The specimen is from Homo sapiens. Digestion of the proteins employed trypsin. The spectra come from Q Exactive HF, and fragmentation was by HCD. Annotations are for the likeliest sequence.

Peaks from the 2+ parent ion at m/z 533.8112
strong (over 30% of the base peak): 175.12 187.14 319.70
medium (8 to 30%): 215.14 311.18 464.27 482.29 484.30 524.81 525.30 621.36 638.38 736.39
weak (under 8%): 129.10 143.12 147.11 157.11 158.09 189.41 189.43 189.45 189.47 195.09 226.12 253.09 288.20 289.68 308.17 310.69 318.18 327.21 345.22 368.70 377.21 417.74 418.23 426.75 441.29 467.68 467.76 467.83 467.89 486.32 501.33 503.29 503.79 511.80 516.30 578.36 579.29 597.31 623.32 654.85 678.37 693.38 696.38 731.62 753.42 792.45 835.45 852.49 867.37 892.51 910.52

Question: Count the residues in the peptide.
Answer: It contains 9 residues.

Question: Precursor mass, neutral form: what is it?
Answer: 1065.608 Da, the result of (m/z minus 1.00728) times 2.

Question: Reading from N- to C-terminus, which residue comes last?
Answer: Arginine [R].

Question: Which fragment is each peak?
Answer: [(157.11, "y(1)-H2O"), (158.09, "y(1)-NH3"), (175.12, "y(1)"), (187.14, "a(2)"), (195.09, "internal HG"), (215.14, "b(2)"), (253.09, "internal DH"), (308.17, "internal HGI"), (311.18, "y(5)-NH3++"), (319.70, "y(5)++"), (327.21, "internal GIR"), (368.70, "b(7)++"), (377.21, "y(6)++"), (417.74, "y(7)-H2O++"), (418.23, "y(7)-NH3++"), (426.75, "y(7)++"), (464.27, "internal HGIR"), (484.30, "y(4)-NH3"), (501.33, "y(4)"), (524.81, "p-H2O++"), (525.30, "p-NH3++"), (621.36, "y(5)-NH3"), (623.32, "b(6)"), (638.38, "y(5)"), (736.39, "b(7)"), (753.42, "y(6)"), (835.45, "y(7)-NH3"), (852.49, "y(7)"), (892.51, "b(8)")]

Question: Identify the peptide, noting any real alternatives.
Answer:
1. TLVDHGIRR [0.99]

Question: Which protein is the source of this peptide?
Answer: Acetyl-CoA carboxylase 1 (ACACA, Q13085), residues 1318 to 1326.

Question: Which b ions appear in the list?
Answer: b2, b6, b7 and b8.